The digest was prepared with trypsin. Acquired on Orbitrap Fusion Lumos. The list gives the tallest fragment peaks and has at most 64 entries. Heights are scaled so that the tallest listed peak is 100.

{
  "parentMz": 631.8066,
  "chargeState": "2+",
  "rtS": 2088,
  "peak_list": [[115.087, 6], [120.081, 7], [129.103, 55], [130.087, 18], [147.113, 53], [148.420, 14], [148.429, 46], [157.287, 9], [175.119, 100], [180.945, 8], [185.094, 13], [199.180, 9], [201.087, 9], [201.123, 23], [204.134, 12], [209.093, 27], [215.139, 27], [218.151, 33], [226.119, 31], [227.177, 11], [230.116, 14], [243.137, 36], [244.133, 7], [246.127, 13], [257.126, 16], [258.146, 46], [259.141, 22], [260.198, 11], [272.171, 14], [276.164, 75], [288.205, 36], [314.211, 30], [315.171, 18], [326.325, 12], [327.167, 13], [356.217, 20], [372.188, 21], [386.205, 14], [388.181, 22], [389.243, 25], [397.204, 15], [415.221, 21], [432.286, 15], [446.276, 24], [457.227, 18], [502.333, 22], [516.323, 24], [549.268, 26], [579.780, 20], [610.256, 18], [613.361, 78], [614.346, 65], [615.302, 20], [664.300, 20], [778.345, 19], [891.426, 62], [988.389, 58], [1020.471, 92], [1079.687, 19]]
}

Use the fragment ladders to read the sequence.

The precursor at m/z 631.8066 with charge 2+ has a neutral mass of 1261.599 Da.

The y ladder begins at 19.018 (water plus a proton) and is read from the C-terminus:
y1 147.113: +128.095 = K
y3 389.243: +242.130 = perhaps E + L/I, or K + N (order unknown)
y4 549.268: +160.025 = C(+57.02)
y5 664.300: +115.032 = D
y6 778.345: +114.045 = N
y7 891.426: +113.081 = L/I
y8 1020.471: +129.045 = E
Mass difference, last y ion to MH+: 242.13 = perhaps E + L/I, or K + N (order unknown)

Putting the steps together: <242.13>ELNDC[+57.0215]<242.130>K. This is not a full sequence. L stands for leucine or isoleucine, which have the same mass.

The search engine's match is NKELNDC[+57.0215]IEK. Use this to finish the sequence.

NK weighs 242.138, for the gap of 242.13.
IE weighs 242.127, for the gap of 242.130.
The peptide's calculated mass is 1261.597 Da.

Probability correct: 99%
Assigned peaks:
129.103 y1-H2O
130.087 y1-NH3
147.113 y1
226.119 b2-NH3
258.146 y2-H2O
372.188 b3
389.243 y3
549.268 y4
664.300 y5
778.345 y6
891.426 y7
1020.471 y8